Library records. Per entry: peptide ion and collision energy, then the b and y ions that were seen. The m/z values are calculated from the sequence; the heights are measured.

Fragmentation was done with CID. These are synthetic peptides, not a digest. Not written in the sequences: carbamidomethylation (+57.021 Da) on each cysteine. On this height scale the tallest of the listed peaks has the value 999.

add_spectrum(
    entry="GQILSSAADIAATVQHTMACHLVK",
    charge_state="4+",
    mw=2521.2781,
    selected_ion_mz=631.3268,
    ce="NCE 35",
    peak_list=[(186.087,54,"b2+"),(219.456,1,"y5+++"),(243.135,2,"y6+++"),(246.181,2,"y2+"),(299.171,91,"b3+"),(320.498,1,"y8+++"),(328.681,5,"y5++"),(359.265,5,"y3+"),(412.255,42,"b4+"),(475.576,8,"y12+++"),(480.244,4,"y8++"),(499.255,30,"y13+++"),(499.287,30,"b5+"),(522.934,4,"y14+++"),(548.773,6,"y9++"),(586.320,6,"b6+"),(598.971,8,"y16+++"),(612.802,61,"y10++"),(622.650,230,"y17+++"),(646.329,37,"y18+++"),(656.355,8,"y5+"),(657.357,6,"b7+"),(662.337,26,"y11++"),(704.351,387,"y20+++"),(712.860,72,"y12++"),(722.014,8,"b21+++"),(727.392,32,"y6+"),(728.394,14,"b8+"),(742.045,849,"y21+++"),(748.379,131,"y13++"),(759.709,1,"b22+++"),(779.740,999,"y22+++"),(782.410,8,"b16++"),(783.898,150,"y14++"),(792.731,3,"b23+++"),(822.426,2,"y23+++"),(832.934,3,"b17++"),(840.440,28,"y15++"),(843.421,20,"b9+"),(858.432,3,"y7+"),(897.953,23,"y16++"),(898.454,37,"b18++"),(933.472,62,"y17++"),(933.973,62,"b19++"),(956.505,3,"b10+"),(959.480,25,"y8+"),(968.990,19,"y18++"),(1012.506,37,"y19++"),(1027.542,2,"b11+"),(1056.022,122,"y20++"),(1082.517,1,"b21++"),(1096.539,4,"y9+"),(1098.579,1,"b12+"),(1112.564,5,"y21++"),(1224.598,1,"y10+")]
)

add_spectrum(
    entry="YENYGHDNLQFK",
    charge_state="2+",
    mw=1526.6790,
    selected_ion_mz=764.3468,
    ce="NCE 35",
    peak_list=[(293.113,159,"b2+"),(294.181,210,"y2+"),(382.654,1,"b6++"),(407.156,204,"b3+"),(422.240,84,"y3+"),(440.167,4,"b7++"),(451.230,65,"y7++"),(479.741,84,"y8++"),(497.188,7,"b8++"),(535.324,105,"y4+"),(553.731,46,"b9++"),(561.272,142,"y9++"),(570.219,84,"b4+"),(617.760,37,"b10++"),(627.241,61,"b5+"),(649.367,387,"y5+"),(682.815,149,"y11++"),(691.294,55,"b11++"),(764.300,1,"b6+"),(764.394,1,"y6+"),(879.327,260,"b7+"),(901.453,464,"y7+"),(958.474,999,"y8+"),(993.370,91,"b8+"),(1106.454,216,"b9+"),(1121.537,295,"y9+"),(1234.512,400,"b10+"),(1235.580,451,"y10+"),(1364.623,40,"y11+"),(1381.581,207,"b11+")]
)

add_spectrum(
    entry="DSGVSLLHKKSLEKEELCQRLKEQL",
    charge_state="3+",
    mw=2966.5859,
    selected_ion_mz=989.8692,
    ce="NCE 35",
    peak_list=[(359.156,11,"b4+"),(389.203,9,"y3+"),(405.211,6,"b8++"),(446.188,17,"b5+"),(469.259,12,"b9++"),(517.298,32,"y4+"),(533.306,3,"b10++"),(559.272,30,"b6+"),(594.332,15,"y9++"),(630.382,41,"y5+"),(633.364,21,"b12++"),(658.853,32,"y10++"),(672.356,38,"b7+"),(723.375,35,"y11++"),(761.933,99,"b14++"),(786.483,99,"y6+"),(787.422,166,"y12++"),(809.415,81,"b8+"),(826.454,49,"b15++"),(851.943,48,"y13++"),(890.976,90,"b16++"),(908.485,55,"y14++"),(914.542,129,"y7+"),(937.510,152,"b9+"),(947.518,194,"b17++"),(952.001,999,"y15++"),(1016.049,197,"y16++"),(1027.533,38,"b18++"),(1065.605,65,"b10+"),(1074.572,138,"y8+"),(1080.096,288,"y17++"),(1091.562,96,"b19++"),(1148.626,513,"y18++"),(1152.637,32,"b11+"),(1169.613,36,"b20++"),(1187.656,100,"y9+"),(1205.168,315,"y19++"),(1226.155,74,"b21++"),(1265.721,39,"b12+"),(1290.202,257,"b22++"),(1316.699,94,"y10+"),(1354.724,177,"b23++"),(1354.760,177,"y22++"),(1394.764,43,"b13+"),(1418.753,8,"b24++"),(1426.787,8,"y24++"),(1445.742,85,"y11+"),(1522.859,16,"b14+"),(1573.837,36,"y12+"),(1651.901,7,"b15+"),(1702.879,11,"y13+"),(1780.944,3,"b16+"),(1815.963,1,"y14+")]
)

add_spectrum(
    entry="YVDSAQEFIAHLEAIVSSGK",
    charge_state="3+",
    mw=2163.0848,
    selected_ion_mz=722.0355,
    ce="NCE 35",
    peak_list=[(204.134,2,"y2+"),(239.137,3,"y5++"),(263.139,640,"b2+"),(291.166,35,"y3+"),(331.198,5,"y7++"),(378.166,384,"b3+"),(378.198,384,"y4+"),(395.719,8,"y8++"),(452.261,14,"y9++"),(465.198,102,"b4+"),(477.267,117,"y5+"),(520.790,278,"y10++"),(536.235,202,"b5+"),(556.309,296,"y11++"),(590.351,102,"y6+"),(612.851,275,"y12++"),(631.296,123,"b11++"),(661.388,232,"y7+"),(664.294,111,"b6+"),(686.385,312,"y13++"),(750.906,334,"y14++"),(752.359,108,"b13++"),(787.878,115,"b14++"),(790.430,177,"y8+"),(793.336,92,"b7+"),(814.936,884,"y15++"),(844.420,87,"b15++"),(850.454,558,"y16++"),(893.954,999,"b16++"),(893.970,999,"y17++"),(903.515,147,"y9+"),(937.470,47,"b17++"),(940.405,104,"b8+"),(980.986,12,"b18++"),(1001.018,662,"y19++"),(1009.497,18,"b19++"),(1040.573,92,"y10+"),(1053.489,65,"b9+"),(1111.611,124,"y11+"),(1124.526,41,"b10+"),(1224.695,43,"y12+"),(1261.585,10,"b11+"),(1371.763,24,"y13+"),(1374.669,1,"b12+"),(1500.806,8,"y14+"),(1503.711,1,"b13+"),(1574.749,1,"b14+"),(1628.864,1,"y15+"),(1687.833,1,"b15+"),(1699.901,2,"y16+")]
)

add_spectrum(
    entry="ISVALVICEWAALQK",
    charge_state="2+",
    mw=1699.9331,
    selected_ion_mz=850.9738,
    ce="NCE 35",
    peak_list=[(275.171,70,"y2+"),(300.192,14,"b3+"),(371.229,80,"b4+"),(388.255,297,"y3+"),(423.229,3,"y7++"),(459.293,712,"y4+"),(484.313,75,"b5+"),(503.245,2,"y8++"),(530.330,376,"y5+"),(559.787,4,"y9++"),(583.381,230,"b6+"),(609.321,9,"y10++"),(665.863,13,"y11++"),(696.465,124,"b7+"),(701.382,24,"y12++"),(716.409,246,"y6+"),(750.916,52,"y13++"),(794.432,4,"y14++"),(845.452,30,"y7+"),(856.496,8,"b8+"),(985.539,100,"b9+"),(1005.482,774,"y8+"),(1118.566,999,"y9+"),(1171.618,124,"b10+"),(1217.635,433,"y10+"),(1242.655,423,"b11+"),(1313.692,226,"b12+"),(1330.719,132,"y11+"),(1401.756,44,"y12+"),(1426.776,147,"b13+"),(1500.824,3,"y13+"),(1554.835,162,"b14+"),(1587.856,2,"y14+")]
)

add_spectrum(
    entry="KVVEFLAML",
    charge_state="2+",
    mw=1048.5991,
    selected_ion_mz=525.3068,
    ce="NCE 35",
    peak_list=[(228.171,13,"b2+"),(263.142,337,"y2+"),(302.179,2,"b5++"),(327.239,108,"b3+"),(334.180,157,"y3+"),(358.721,11,"b6++"),(394.239,98,"b7++"),(447.264,215,"y4+"),(456.282,145,"b4+"),(459.760,578,"b8++"),(594.332,131,"y5+"),(603.350,266,"b5+"),(716.434,385,"b6+"),(723.375,133,"y6+"),(787.471,999,"b7+"),(822.443,29,"y7+"),(918.512,956,"b8+"),(921.511,5,"y8+")]
)